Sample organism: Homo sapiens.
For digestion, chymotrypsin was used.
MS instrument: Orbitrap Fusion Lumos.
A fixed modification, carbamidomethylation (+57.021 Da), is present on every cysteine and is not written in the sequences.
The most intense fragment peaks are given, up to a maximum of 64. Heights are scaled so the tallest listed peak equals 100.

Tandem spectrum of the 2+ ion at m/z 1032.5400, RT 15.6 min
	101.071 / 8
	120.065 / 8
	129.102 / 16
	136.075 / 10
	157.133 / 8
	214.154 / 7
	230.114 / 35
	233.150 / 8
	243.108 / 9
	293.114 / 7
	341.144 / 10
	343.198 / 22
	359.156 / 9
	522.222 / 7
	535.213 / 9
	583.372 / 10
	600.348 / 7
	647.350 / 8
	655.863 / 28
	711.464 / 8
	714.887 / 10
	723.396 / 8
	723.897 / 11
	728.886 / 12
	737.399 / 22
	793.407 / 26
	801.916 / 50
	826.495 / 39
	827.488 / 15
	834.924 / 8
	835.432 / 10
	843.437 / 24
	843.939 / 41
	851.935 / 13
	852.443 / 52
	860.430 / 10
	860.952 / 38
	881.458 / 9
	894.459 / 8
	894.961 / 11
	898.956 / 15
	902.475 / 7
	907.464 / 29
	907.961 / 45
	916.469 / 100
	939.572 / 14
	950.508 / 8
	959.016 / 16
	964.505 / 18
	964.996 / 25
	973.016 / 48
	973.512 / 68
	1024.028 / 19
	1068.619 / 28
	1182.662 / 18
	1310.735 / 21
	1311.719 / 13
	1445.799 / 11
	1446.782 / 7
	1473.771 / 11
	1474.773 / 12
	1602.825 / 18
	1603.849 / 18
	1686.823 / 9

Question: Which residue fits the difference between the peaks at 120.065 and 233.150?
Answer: Here the gap is 113.085, a match for leucine or isoleucine (L/I) with its residue mass of 113.084.

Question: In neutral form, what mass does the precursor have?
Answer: Using (m/z − 1.00728) × 2, the mass is 2063.065 Da.

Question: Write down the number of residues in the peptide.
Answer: Residue count: 17.

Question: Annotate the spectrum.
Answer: 120.065 -> y1, 233.150 -> y2, 583.372 -> b5, 711.464 -> b6, 826.495 -> b7, 939.572 -> b8, 1068.619 -> b9, 1182.662 -> b10, 1310.735 -> b11, 655.863 -> b11(2+), 1473.771 -> b12, 737.399 -> b12(2+), 1602.825 -> b13, 801.916 -> b13(2+), 852.443 -> b14(2+), 916.469 -> b15(2+), 973.016 -> b16(2+), 343.198 -> y3-H2O, 647.350 -> b11-NH3(2+), 728.886 -> b12-NH3(2+), 793.407 -> b13-NH3(2+), 843.437 -> b14-H2O(2+), 843.939 -> b14-NH3(2+), 907.464 -> b15-H2O(2+), 907.961 -> b15-NH3(2+), 964.505 -> b16-NH3(2+), 157.133 -> a2, 1445.799 -> a12, 1024.028 -> p-NH3(2+), 230.114 -> internal-TQ, 243.108 -> internal-NQ, 293.114 -> internal-YE, 341.144 -> internal-ETQ-H2O, 359.156 -> internal-ETQ, 522.222 -> internal-QYET, 535.213 -> internal-ENQY, 101.071 -> immonium Q, 136.075 -> immonium Y, 973.512 -> b16(2+) iso1, 1474.773 -> b12 iso1

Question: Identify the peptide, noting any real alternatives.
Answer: IAKNRKDIENQYETQIT
Certainty: 0.99

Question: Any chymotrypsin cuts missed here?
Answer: 1, namely after Y12.

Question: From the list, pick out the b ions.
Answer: b5, b6, b7, b8, b9, b10, b11, b12, b13, b14, b15 and b16.

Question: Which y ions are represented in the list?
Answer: y1 and y2.